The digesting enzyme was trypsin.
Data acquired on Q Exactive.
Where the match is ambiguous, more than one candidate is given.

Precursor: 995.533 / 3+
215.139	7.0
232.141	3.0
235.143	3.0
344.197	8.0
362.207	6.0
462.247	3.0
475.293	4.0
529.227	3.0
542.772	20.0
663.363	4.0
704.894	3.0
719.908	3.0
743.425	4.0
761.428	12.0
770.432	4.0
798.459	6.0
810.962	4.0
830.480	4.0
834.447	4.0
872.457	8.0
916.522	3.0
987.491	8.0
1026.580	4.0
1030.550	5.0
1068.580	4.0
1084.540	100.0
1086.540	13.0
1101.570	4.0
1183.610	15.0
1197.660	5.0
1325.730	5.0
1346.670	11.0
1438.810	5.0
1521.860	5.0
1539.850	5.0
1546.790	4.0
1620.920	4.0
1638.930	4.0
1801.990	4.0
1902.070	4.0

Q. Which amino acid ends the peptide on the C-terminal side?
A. R, arginine.

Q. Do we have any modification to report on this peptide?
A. Negative.

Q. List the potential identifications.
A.
* ITFLMDLLIHQLTVYVPDENNAVLGR, very high

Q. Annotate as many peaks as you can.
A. 232.14 = y2; 743.43 = y7; 872.46 = y8; 987.49 = y9; 1084.54 = y10; 542.77 = y10 2+; 1183.61 = y11; 1346.67 = y12; 1546.79 = y14; 215.14 = b2; 362.21 = b3; 475.29 = b4; 834.45 = b7; 1197.66 = b10; 1325.73 = b11; 663.36 = b11 2+; 1438.81 = b12; 719.91 = b12 2+; 1539.85 = b13; 770.43 = b13 2+; 1638.93 = b14; 1801.99 = b15; 344.20 = b3-H2O; 1521.86 = b13-H2O; 761.43 = b13-H2O 2+; 1620.92 = b14-H2O; 810.96 = b14-H2O 2+